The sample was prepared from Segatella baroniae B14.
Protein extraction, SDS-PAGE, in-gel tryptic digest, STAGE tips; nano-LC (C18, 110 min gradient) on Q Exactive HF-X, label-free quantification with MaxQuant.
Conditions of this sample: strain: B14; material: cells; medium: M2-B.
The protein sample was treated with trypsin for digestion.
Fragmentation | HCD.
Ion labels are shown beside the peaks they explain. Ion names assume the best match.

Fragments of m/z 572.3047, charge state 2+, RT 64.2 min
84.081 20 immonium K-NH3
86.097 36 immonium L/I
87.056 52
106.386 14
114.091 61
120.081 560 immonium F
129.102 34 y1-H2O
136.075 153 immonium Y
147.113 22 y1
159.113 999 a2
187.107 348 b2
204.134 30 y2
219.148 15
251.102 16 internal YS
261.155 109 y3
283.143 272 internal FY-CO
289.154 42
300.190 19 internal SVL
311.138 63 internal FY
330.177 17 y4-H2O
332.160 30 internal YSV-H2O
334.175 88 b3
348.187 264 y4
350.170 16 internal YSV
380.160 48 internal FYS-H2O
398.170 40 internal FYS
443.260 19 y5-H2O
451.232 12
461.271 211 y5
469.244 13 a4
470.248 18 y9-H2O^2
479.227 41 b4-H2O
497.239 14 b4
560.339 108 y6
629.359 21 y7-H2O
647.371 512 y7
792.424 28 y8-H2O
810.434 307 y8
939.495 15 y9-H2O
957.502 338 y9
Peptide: SVFYSVLSGGK
Estimated confidence: 0.99
Cleavages seen: 9 of 10
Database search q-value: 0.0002
Species: Segatella baroniae
Observed mass: 1142.595 Da